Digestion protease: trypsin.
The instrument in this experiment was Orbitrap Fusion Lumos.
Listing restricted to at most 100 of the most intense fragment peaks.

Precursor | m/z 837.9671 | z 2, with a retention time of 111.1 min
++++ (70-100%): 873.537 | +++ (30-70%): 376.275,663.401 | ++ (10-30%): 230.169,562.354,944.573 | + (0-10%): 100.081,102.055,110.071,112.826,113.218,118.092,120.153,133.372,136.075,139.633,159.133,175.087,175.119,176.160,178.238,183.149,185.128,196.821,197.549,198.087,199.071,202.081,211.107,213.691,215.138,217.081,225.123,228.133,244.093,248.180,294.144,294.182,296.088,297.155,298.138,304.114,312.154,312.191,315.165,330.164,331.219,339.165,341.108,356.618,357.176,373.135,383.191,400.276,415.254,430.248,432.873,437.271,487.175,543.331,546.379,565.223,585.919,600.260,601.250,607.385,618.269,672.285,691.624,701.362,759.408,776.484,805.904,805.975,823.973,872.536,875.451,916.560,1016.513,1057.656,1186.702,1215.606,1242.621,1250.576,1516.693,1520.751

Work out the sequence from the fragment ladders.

The precursor ion at m/z 837.9671 carries charge 2+, so its neutral mass is 1673.920 Da.

y series, read from the C-terminus, beginning at water plus a proton (19.018):
y1 376.275: +357.257 = K(+229.16)
y2 562.354: +186.079 = W
y3 663.401: +101.047 = T
y4 776.484: +113.083 = L/I
y5 873.537: +97.053 = P
y6 944.573: +71.036 = A
y7 1057.656: +113.083 = L/I
y8 1186.702: +129.046 = E
Step from the final y ion to the whole peptide (MH+): 488.22 = a stretch that the mass alone does not identify

b ions, from the N-terminus, starting at a proton (1.007):
b2 228.133: +227.126 = a gap that could be A + R, or L/I + N, or Q + V
b3 315.165: +87.032 = S
b 618.269: +303.104 = a stretch that the mass alone does not identify

From b 315.165, y 1186.702 and the neutral mass: 174.07 = possibly S + S

That gives [227.126 Da]S[174.07 Da]ELAPLTWK[TMT6plex]; these steps do not settle the rest. I and L are not distinguished.

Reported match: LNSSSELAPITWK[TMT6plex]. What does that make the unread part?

Gap 227.126 -> LN (227.127)
Gap 174.07 -> SS (174.064)
Whole peptide: calculated 1673.919 Da, measured 1673.920.

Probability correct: 99%
Labelled peaks: 102.055 (Imm-E) | 185.128 (int LA) | 199.071 (int SE-18) | 202.081 (int NS) | 211.107 (b2-17) | 215.138 (int IT) | 217.081 (int SE) | 228.133 (b2) | 230.169 (intact tag) | 294.182 (int PIT-18) | 297.155 (b3-18) | 298.138 (b3-17) | 304.114 (int SSE) | 312.154 (int SEL-18) | 312.191 (int PIT) | 315.165 (b3) | 330.164 (int SEL) | 376.275 (y1) | 562.354 (y2) | 600.260 (b6-18) | 601.250 (b6-17) | 618.269 (b6) | 663.401 (y3) | 776.484 (y4) | 873.537 (y5) | 944.573 (y6) | 1057.656 (y7) | 1186.702 (y8)